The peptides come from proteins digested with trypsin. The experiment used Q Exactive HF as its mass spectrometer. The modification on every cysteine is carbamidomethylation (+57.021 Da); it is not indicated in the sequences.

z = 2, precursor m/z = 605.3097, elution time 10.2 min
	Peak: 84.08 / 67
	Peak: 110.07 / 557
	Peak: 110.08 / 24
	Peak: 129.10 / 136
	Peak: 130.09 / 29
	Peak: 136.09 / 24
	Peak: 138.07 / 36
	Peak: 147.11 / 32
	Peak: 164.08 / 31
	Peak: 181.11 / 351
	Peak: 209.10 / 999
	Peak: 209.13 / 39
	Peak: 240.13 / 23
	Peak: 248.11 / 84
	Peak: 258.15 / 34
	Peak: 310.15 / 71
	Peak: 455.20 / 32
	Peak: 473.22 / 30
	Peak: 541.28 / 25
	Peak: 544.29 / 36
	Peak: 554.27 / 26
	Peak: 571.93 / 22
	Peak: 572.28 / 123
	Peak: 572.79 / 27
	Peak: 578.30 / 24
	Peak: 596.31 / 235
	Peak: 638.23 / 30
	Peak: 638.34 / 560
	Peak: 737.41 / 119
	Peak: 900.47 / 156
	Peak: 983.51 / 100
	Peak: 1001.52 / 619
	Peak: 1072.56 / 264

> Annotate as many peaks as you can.
209.10 -> b2, 1001.52 -> y9, 638.34 -> y6, 110.07 -> imm(H), 181.11 -> a2, 1072.56 -> y10, 596.31 -> p-H2O++, 900.47 -> y8, 572.28 -> b5, 737.41 -> y7, 983.51 -> y9-H2O, 310.15 -> b3, 544.29 -> a5, 455.20 -> b4-H2O, 473.22 -> b4, 554.27 -> b5-H2O, 541.28 -> y5

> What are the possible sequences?
HATYVPHTAGR, almost certain, 99%

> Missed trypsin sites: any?
None.